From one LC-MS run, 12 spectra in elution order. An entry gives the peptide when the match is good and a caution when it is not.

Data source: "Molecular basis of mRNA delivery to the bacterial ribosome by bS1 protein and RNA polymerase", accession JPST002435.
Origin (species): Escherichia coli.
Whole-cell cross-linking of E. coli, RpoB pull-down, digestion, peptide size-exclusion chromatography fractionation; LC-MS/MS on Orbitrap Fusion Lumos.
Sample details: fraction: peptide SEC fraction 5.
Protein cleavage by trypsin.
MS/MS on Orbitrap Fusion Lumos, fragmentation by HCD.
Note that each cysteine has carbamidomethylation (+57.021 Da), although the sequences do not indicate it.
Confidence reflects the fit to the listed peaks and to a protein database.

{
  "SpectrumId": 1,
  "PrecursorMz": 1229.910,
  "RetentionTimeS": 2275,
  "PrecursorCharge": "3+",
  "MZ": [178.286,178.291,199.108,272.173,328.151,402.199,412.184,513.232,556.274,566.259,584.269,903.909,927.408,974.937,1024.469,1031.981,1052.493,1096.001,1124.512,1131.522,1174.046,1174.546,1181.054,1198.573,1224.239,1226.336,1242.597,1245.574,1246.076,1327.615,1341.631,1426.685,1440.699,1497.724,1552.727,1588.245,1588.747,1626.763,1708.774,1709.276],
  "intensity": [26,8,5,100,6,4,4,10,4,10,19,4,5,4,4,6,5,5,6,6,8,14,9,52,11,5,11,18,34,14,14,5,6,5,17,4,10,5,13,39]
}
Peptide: TPEGQAPEEIIMDQHEE(me)IEAVEPEASAEQVDPR (very weak); alternatively TPEGQAPEEIIMDQHE(me)EIEAVEPEASAEQVDPR (very weak); alternatively TPEGQAPEEIIMD(me)QHEEIEAVEPEASAEQVDPR (very weak)
These differ only in where the modification sits.
Peak identities, assuming the first: b2 at 199.108, y2 at 272.173, b3 at 328.151, internal PEGQ at 412.184, b5 at 513.232, a6 at 556.274, b6-H2O at 566.259, b6 at 584.269, b17++ at 974.937, b10 at 1052.493, b19++ at 1096.001, b20++ at 1131.522, b21++ at 1181.054, y11 at 1198.573, p-NH3+++ at 1224.239, b22++ at 1245.574, b22++ 13C at 1246.076, y12 at 1327.615, y13 at 1426.685, y14 at 1497.724, y27++ at 1552.727, y28++ at 1588.245, y28++ 13C at 1588.747, y15 at 1626.763, b31++ at 1708.774, b31++ 13C at 1709.276

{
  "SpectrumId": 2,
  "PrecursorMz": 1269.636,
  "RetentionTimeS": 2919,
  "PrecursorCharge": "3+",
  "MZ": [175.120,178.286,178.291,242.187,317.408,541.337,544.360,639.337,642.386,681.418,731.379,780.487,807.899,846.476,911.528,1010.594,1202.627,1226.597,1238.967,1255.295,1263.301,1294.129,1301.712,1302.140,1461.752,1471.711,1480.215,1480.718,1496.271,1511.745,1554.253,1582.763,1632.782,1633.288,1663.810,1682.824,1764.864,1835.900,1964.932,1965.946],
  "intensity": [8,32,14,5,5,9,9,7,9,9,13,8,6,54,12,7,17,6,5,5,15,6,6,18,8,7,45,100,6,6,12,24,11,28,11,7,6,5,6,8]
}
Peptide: KLAEVTGFPCVPAEDLIEATSDCGAYVMVHGALKR at M+2 (very strong)
Modified residues: only the fixed ones; Protein match: Aspartate ammonia-lyase (aspA, Q8XDS0)
Peak identities: y1 at 175.120, b2 at 242.187, b5 at 541.337, y5 at 544.360, internal PAEDLI at 639.337, b6 at 642.386, y6 at 681.418, y13++ at 731.379, y7 at 780.487, b15++ at 807.899, b8 at 846.476, y8 at 911.528, y9 at 1010.594, b11 at 1202.627, p-NH3+++ at 1263.301, y12 at 1301.712, y24++ at 1302.140, y13 at 1461.752, y27-NH3++ at 1471.711, y27++ at 1480.215, y27++ 13C at 1480.718, y30++ at 1632.782, y30++ 13C at 1633.288, y15 at 1663.810, y16 at 1764.864, y17 at 1835.900, y18 at 1964.932, y18 13C at 1965.946

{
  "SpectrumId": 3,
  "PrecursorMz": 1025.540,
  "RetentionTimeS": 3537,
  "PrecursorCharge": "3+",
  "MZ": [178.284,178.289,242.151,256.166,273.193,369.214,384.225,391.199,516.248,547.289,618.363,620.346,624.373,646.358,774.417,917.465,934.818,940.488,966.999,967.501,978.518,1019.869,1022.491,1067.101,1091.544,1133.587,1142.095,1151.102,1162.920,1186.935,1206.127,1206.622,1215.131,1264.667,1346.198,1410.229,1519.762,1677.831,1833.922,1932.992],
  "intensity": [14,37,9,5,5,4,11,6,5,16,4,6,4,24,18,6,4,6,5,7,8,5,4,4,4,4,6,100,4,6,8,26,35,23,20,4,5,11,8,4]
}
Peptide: AALQYVQPGTIVGVGTGSTAAHFIDALGTMK (strong)
Modified residues: none; Protein match: Ribose-5-phosphate isomerase A (rpiA, P0A7Z2)
Peak identities: internal LQ at 242.151, b3 at 256.166, internal PGTI at 369.214, b4 at 384.225, internal QYV at 391.199, b5 at 547.289, a6 at 618.363, y6 at 620.346, b6 at 646.358, b7 at 774.417, y19++ at 917.465, y28+++ at 940.488, y20++ at 966.999, y20++ 13C at 967.501, p-NH3+++ at 1019.869, y24-H2O++ at 1142.095, y24++ at 1151.102, y25-H2O++ at 1206.127, y25-NH3++ at 1206.622, y25++ at 1215.131, y26++ at 1264.667, y27++ at 1346.198, y28++ at 1410.229, y15 at 1519.762, y17 at 1677.831, y19 at 1833.922, y20 at 1932.992

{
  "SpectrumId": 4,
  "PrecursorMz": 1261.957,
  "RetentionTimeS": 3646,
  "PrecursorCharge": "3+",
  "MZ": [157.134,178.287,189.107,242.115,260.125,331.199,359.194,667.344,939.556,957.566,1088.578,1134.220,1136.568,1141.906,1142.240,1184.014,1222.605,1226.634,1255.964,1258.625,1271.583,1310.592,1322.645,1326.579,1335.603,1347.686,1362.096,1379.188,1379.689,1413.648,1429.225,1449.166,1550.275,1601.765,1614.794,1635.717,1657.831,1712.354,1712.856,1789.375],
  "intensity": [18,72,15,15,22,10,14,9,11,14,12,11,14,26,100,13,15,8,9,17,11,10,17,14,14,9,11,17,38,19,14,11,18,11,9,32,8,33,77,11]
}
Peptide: TSAVPVEN(deam)QVIEAPAVVFESQHDVM(ox)PAFEAGLLDR at M+1 (weak); alternatively TSAVPVENQ(deam)VIEAPAVVFESQHDVM(ox)PAFEAGLLDR at M+1 (very weak)
Peak identities, assuming the first: b3-H2O at 242.115, b3 at 260.125, a4 at 331.199, b4 at 359.194, y10 at 1088.578, y22++ at 1222.605, p-NH3+++ at 1255.964, y24++ at 1322.645, y25++ at 1379.188, y25++ 13C at 1379.689, y28++ at 1550.275, y29++ at 1614.794, y31++ at 1712.856, y33-NH3++ at 1789.375

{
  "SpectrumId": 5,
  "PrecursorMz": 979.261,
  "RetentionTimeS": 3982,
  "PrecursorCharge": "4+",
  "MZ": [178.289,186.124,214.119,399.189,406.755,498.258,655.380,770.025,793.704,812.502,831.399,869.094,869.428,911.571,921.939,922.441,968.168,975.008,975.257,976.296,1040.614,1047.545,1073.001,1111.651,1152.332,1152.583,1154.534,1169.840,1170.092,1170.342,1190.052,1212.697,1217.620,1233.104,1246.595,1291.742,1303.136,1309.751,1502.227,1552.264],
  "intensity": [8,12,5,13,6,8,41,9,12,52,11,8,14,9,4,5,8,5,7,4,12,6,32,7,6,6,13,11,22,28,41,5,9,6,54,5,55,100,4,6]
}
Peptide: FAGDLFHTRPLE(me)EEADTSNYALIPTAEVPLTNLVR (very weak); alternatively FAGDLFHTRPLEEE(me)ADTSNYALIPTAEVPLTNLVR (very weak); alternatively FAGDLFHTRPLEE(me)EADTSNYALIPTAEVPLTNLVR (very weak)
These differ only in where the modification sits.
Peak identities, assuming the first: internal PTAE at 399.189, y7++ at 406.755, internal PTAEV at 498.258, y12++ at 655.380, b20+++ at 770.025, b21+++ at 793.704, y7 at 812.502, b22+++ at 831.399, b23+++ at 869.094, b23+++ 13C at 869.428, y8 at 911.571, b16++ at 921.939, b16++ 13C at 922.441, p-NH3++++ at 975.008, p-NH3++++ 13C at 975.257, y9 at 1040.614, b19++ at 1073.001, y10 at 1111.651, b20++ at 1154.534, b21++ at 1190.052, y11 at 1212.697, b22++ at 1246.595, y12-H2O at 1291.742, b23++ at 1303.136, y12 at 1309.751, b27++ at 1502.227

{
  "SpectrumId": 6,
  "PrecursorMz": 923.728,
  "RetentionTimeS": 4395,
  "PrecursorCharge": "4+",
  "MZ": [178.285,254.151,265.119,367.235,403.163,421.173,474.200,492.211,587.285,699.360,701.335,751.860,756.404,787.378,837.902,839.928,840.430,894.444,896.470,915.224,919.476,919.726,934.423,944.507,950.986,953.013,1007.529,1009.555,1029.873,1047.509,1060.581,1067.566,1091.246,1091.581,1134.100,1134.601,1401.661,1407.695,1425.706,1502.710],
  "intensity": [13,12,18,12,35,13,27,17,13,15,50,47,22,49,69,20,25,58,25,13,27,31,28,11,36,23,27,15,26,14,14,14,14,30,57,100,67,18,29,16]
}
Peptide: EYQAIE(me)QLAEHVPGVLLLTATPEQLGMESHFAR (very weak); alternatively EYQAIEQLAE(me)HVPGVLLLTATPEQLGMESHFAR (very weak)
These differ only in where the modification sits.
Peak identities, assuming the first: internal VPG at 254.151, a2 at 265.119, internal PGVL at 367.235, b3-H2O at 403.163, b3 at 421.173, b4-H2O at 474.200, b4 at 492.211, b5-H2O at 587.285, y12++ at 701.335, y13++ at 751.860, y21+++ at 756.404, y14++ at 787.378, y15++ at 837.902, b15++ at 839.928, b15++ 13C at 840.430, y16++ at 894.444, b16++ at 896.470, p-NH3++++ at 919.476, p-NH3++++ 13C at 919.726, y8 at 934.423, b17-NH3++ at 944.507, y17++ at 950.986, b17++ at 953.013, y18++ at 1007.529, b18++ at 1009.555, y28+++ at 1029.873, y9 at 1047.509, y29+++ at 1067.566, y30+++ at 1091.246, y30+++ 13C at 1091.581, y21++ at 1134.100, y21++ 13C at 1134.601, y12 at 1401.661, b12-H2O at 1407.695, b12 at 1425.706, y13 at 1502.710

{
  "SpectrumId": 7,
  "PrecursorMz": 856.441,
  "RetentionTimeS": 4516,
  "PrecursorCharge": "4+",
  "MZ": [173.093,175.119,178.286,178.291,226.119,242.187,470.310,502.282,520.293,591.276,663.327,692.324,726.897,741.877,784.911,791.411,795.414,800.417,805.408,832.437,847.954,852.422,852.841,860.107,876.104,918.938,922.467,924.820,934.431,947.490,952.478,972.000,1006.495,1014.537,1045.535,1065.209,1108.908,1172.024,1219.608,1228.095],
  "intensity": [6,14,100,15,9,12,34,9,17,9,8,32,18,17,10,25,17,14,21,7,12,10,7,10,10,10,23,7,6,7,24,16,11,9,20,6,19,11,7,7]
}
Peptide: TAVSEPLFPNYLFVEFDPEVIHTTTINATR at M+1 (strong)
Modified residues: none; Protein match: Transcription antitermination protein RfaH (rfaH, P0AFW1)
Peak identities: b2 at 173.093, y1 at 175.119, y13++ at 726.897, y16++ at 922.467, y17++ at 972.000, y9 at 1014.537, y18++ at 1045.535, b11 at 1219.608

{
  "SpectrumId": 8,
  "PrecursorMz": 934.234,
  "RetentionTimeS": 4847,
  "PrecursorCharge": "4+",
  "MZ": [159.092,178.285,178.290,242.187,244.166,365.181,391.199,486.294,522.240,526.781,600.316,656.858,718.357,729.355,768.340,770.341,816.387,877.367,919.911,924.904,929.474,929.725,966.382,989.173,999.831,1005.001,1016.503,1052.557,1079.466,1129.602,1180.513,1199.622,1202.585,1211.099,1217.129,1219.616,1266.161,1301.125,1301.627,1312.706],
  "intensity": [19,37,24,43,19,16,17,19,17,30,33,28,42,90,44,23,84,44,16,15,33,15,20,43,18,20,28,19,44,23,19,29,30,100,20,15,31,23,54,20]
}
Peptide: QVFHGEGILAFLPLSDPHLCSIVWSLSPEEAQR at M+1 (strong)
Modified residues: only the fixed ones; Protein match: 2-octaprenylphenol hydroxylase (ubiI, P25535)
Peak identities: Imm-W at 159.092, y6++ at 365.181, b10++ at 526.781, b11++ at 600.316, b12++ at 656.858, y6 at 729.355, y7 at 816.387, y8 at 929.474, p-NH3++++ at 929.725, y17++ at 1005.001, y9 at 1016.503, b10 at 1052.557, b11 at 1199.622, y10 at 1202.585, y21++ at 1211.099, b23++ at 1266.161, b12 at 1312.706

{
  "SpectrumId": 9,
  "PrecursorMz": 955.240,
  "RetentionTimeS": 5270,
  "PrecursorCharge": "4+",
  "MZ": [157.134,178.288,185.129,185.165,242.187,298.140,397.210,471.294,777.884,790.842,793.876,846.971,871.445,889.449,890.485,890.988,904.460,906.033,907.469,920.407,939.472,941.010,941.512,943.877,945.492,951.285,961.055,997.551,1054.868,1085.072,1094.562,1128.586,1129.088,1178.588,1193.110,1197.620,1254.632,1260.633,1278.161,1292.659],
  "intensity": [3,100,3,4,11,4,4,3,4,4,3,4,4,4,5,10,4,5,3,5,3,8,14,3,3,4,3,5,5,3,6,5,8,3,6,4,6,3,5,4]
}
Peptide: ALM(ox)DFLAEQQIGIESCLTSNIQTSTVAELAAHPLK at M+2 (weak)
Peak identities: a2 at 157.134, b2 at 185.129, y2-H2O at 242.187, y16++ at 846.971, y17++ at 890.485, y17++ 13C at 890.988, y18++ at 941.010, y18++ 13C at 941.512, y19++ at 997.551

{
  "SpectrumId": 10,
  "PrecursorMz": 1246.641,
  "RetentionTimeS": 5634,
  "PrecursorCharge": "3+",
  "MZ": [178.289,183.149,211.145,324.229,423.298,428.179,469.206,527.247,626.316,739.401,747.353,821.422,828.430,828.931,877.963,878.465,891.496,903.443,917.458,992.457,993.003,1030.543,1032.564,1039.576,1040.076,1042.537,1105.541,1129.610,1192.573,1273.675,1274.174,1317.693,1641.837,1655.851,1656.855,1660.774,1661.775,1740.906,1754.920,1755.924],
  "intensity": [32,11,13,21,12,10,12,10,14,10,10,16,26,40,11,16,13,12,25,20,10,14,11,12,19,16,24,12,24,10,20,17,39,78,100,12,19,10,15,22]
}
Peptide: ALMM(ox)STNNILSPANGEPIIVPSQDVVLGLYYMTR(me) (very weak); alternatively ALM(ox)MSTNNILSPANGEPIIVPSQDVVLGLYYMTR(me) (very weak)
These differ only in where the modification sits.
Peak identities, assuming the first: internal PII at 324.229, internal PIIV at 423.298, internal PSQD at 428.179, internal PANGE at 469.206, internal PSQDV at 527.247, internal PSQDVV at 626.316, y5 at 747.353, y14++ at 828.430, y14++ 13C at 828.931, y15++ at 877.963, y15++ 13C at 878.465, y7 at 917.458, b9 at 992.457, y8 at 1030.543, y18++ at 1039.576, y18++ 13C at 1040.076, b10 at 1105.541, y9 at 1129.610, b11 at 1192.573, y23++ at 1273.675, y23++ 13C at 1274.174, y14 at 1655.851, y14 13C at 1656.855, b16 at 1660.774, b16 13C at 1661.775, y15 at 1754.920, y15 13C at 1755.924

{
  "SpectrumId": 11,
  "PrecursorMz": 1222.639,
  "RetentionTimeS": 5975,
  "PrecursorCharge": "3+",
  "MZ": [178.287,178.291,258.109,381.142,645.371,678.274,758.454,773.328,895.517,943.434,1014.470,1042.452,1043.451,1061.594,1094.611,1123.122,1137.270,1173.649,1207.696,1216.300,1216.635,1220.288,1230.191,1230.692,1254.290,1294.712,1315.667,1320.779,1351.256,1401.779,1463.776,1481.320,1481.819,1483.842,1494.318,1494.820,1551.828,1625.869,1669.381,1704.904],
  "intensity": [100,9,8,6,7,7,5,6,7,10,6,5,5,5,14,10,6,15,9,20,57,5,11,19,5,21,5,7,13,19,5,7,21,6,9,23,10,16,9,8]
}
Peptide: QEASFDGQTLELTGTEFTLLYLLAQHLGQVVSR at M+1 (strong)
Modified residues: none; Protein match: Transcriptional regulatory protein CpxR (cpxR, P0AE89)
Peak identities: b2 at 258.109, y6 at 645.371, b6 at 678.274, y7 at 758.454, y8 at 895.517, y10 at 1094.611, y20++ at 1123.122, y21++ at 1173.649, y11 at 1207.696, p-H2O+++ at 1216.300, p-NH3+++ at 1216.635, y22++ at 1230.191, y22++ 13C at 1230.692, y23++ at 1294.712, y12 at 1320.779, y24++ at 1351.256, y25++ at 1401.779, y13 at 1483.842, y27++ at 1494.318, y27++ 13C at 1494.820, y28++ at 1551.828

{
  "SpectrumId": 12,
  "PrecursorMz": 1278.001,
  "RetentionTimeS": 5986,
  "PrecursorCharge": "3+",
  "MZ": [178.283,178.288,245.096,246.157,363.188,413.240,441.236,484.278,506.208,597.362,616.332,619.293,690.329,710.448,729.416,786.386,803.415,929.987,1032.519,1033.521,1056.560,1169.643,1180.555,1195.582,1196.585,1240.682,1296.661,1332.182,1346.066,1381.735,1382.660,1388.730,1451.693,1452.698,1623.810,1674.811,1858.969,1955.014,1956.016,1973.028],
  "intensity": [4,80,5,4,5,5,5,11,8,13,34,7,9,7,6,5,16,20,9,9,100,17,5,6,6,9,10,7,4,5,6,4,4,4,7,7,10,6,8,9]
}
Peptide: AIIDAILNGSLDNAETFTLPM(ox)FNLAIPTELPGVDTK at M+1 (strong)
Modified residues: oxidation on M21; Protein match: Phosphoenolpyruvate carboxykinase (ATP) (pckA, Q8X733)
Peak identities: internal PM(ox) at 245.096, y3 at 363.188, b4 at 413.240, internal IPTE at 441.236, b5 at 484.278, internal PM(ox)FN at 506.208, b6 at 597.362, y6 at 616.332, internal PM(ox)FNL at 619.293, internal PM(ox)FNLA at 690.329, b7 at 710.448, y7 at 729.416, y17++ at 929.987, y10 at 1056.560, y11 at 1169.643, y12 at 1240.682, b14 at 1381.735, y17 at 1858.969, b19-H2O at 1955.014, b19-NH3 at 1956.016, b19 at 1973.028